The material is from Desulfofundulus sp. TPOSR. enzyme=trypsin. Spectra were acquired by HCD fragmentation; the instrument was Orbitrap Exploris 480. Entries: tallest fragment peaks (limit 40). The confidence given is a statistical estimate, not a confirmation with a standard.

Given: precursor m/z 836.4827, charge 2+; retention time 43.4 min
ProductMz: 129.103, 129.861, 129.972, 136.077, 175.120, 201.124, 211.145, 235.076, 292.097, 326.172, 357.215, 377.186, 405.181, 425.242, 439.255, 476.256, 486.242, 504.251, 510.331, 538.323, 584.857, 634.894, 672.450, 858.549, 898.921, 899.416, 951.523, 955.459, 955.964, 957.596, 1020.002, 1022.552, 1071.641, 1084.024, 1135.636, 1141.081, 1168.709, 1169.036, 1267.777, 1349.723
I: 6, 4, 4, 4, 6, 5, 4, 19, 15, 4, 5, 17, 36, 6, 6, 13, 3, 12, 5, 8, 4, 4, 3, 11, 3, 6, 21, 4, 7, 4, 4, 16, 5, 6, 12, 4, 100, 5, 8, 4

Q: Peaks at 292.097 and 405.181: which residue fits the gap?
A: Taking the difference yields 113.084, in agreement with leucine or isoleucine (L/I), residue mass 113.084.

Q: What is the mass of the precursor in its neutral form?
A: The calculation (m/z − 1.00728) × 2 returns 1670.951 Da.

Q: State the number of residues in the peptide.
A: A total of 16 residues.

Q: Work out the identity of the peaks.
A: 1168.709: y(11) | 405.181: b(4) | 235.076: b(2) | 377.186: a(4) | 292.097: b(3) | 476.256: a(5) | 504.251: b(5) | 858.549: y(8) | 1267.777: y(12) | 175.120: y(1) | 1071.641: y(10) | 357.215: SGLV internal | 584.857: y(11)²⁺ | 486.242: b(5)-H2O | 672.450: y(6)

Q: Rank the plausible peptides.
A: M[Oxidation]SGLVPNVSVIVATIR
Conf.: 0.99